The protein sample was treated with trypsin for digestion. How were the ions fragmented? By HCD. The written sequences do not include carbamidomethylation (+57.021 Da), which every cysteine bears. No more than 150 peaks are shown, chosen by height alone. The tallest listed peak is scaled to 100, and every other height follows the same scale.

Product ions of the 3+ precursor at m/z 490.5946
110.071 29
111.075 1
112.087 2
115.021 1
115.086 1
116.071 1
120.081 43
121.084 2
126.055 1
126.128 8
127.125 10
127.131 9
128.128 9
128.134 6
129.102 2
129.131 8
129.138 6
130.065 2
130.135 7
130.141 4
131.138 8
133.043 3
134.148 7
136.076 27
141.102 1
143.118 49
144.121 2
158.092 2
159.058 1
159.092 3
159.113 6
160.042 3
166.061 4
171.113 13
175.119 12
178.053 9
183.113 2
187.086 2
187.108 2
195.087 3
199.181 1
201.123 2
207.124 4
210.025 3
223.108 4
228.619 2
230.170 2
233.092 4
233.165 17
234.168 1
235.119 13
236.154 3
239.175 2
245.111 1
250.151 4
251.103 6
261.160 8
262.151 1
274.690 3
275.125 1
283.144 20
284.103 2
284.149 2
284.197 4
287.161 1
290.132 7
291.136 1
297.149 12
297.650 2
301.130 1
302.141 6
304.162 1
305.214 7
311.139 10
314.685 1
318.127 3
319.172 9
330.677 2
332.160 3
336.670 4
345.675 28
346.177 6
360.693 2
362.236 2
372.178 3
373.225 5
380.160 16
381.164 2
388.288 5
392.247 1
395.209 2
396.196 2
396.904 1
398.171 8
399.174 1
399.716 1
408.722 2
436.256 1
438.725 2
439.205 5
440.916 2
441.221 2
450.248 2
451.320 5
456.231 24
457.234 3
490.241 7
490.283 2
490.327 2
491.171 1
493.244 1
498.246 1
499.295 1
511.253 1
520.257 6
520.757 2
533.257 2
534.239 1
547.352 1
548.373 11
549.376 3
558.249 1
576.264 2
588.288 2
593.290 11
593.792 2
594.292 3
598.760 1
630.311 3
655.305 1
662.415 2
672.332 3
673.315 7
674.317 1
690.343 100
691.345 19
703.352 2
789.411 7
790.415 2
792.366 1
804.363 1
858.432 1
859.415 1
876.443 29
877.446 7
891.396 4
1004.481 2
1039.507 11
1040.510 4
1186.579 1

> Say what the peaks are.
y6: 690.343
a2: 143.118
imm(F): 120.081
y8: 876.443
imm(H): 110.071
y6++: 345.675
imm(Y): 136.076
y4: 456.231
int(FY-CO): 283.144
y6 13C: 691.345
int(IF-CO): 233.165
int(FYS-H2O): 380.160
int(PH): 235.119
b2: 171.113
y1: 175.119
y5++: 297.149
y5: 593.290
y9: 1039.507
int(FY): 311.139
y3: 319.172
int(IF): 261.160
int(FYS): 398.171
y6-NH3: 673.315
y8 13C: 877.446
y7: 789.411
int(SV-CO): 159.113
y6++ 13C: 346.177
int(YS): 251.103
y9++: 520.257
y4-NH3: 439.205
int(YS-H2O): 233.092
b3: 284.197
y9 13C: 1040.510
y6-H2O++: 336.670
int(PH-CO): 207.124
int(YS-CO): 223.108
int(PHH): 372.178
y5 13C: 594.292
int(HG): 195.087
y6-H2O: 672.332
y4 13C: 457.234
y1-NH3: 158.092
y8++: 438.725
y7++: 395.209
y9++ 13C: 520.757
y4++: 228.619
y10+++: 396.196
int(SV): 187.108
a2 13C: 144.121
y5-NH3: 576.264
int(FYS-H2O) 13C: 381.164
y7 13C: 790.415
y5++ 13C: 297.650
imm(F) 13C: 121.084
int(FY-CO) 13C: 284.149
imm(R-NH3): 112.087
y6-NH3 13C: 674.317
y8-H2O: 858.432
y10: 1186.579
int(IF-CO) 13C: 234.168
int(FYS) 13C: 399.174
y9-H2O++: 511.253
int(HH): 275.125
y8-NH3: 859.415
imm(H) 13C: 111.075
y2: 262.151

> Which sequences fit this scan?
GIIFYSVPHHGSR
Confidence in the match: 0.99